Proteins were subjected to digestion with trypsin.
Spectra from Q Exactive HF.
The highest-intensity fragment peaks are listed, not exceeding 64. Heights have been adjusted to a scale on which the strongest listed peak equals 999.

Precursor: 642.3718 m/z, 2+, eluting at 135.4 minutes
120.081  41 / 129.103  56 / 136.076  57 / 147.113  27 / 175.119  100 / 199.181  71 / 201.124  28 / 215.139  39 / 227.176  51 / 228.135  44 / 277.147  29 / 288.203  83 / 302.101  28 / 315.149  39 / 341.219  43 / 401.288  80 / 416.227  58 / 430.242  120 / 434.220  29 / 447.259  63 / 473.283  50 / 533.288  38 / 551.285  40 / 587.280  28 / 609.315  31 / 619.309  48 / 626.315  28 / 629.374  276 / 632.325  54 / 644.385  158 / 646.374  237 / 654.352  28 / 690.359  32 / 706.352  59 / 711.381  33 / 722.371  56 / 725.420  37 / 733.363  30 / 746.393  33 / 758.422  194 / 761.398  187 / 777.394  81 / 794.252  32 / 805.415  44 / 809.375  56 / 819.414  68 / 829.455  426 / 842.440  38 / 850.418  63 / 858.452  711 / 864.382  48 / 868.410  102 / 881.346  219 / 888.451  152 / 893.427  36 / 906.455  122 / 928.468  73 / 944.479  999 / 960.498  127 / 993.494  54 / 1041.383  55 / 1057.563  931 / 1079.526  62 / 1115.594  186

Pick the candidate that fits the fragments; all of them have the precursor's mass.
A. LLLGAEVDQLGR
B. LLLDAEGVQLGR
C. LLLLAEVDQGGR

B; LLLDAEGVQLGR.

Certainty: secure, 99%
Peak assignments:
- 944.479: y9
- 1057.563: y10
- 829.455: y8
- 629.374: y6
- 758.422: y7
- 175.119: y1
- 199.181: a2
- 227.176: b2
- 473.283: y4
- 228.135: int. VQ
- 341.219: int. VQL